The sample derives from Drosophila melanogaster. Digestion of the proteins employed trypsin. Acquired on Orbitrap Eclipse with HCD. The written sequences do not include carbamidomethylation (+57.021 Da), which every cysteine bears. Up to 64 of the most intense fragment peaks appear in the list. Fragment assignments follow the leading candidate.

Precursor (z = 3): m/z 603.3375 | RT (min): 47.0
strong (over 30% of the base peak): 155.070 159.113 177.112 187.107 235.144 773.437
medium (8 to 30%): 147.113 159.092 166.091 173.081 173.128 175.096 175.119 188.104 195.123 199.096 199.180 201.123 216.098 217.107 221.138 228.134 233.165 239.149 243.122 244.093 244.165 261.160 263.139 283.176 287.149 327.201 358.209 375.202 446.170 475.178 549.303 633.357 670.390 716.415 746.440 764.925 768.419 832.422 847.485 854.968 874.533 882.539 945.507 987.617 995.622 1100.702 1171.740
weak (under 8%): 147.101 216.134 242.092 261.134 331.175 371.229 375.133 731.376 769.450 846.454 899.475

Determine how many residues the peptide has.
A total of 16 residues.

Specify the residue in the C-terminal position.
Lysine, K.

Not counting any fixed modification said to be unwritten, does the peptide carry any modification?
Modifications to report: none.

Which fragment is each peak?
y1 147.113
y6 633.357
y7 746.440
y8 874.533
y9 987.617
y10 1100.702
y11 1171.740
y13(2+) 716.415
y14(2+) 773.437
y15(2+) 854.968
b2 263.139
y14-NH3(2+) 764.925
y15-NH3(2+) 846.454
a2 235.144
int NEM 375.133
int NEMA 446.170

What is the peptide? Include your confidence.
VYNEMAIIKIAQSTVK, 0.99

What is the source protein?
Uncharacterized protein, isoform A (Dmel\CG10254, Q9XZ32), residues 1267 to 1282 (shared; other genes: 1).

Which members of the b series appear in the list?
b2.

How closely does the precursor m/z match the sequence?
The computed m/z is 603.3377; the error is therefore -0.4 ppm.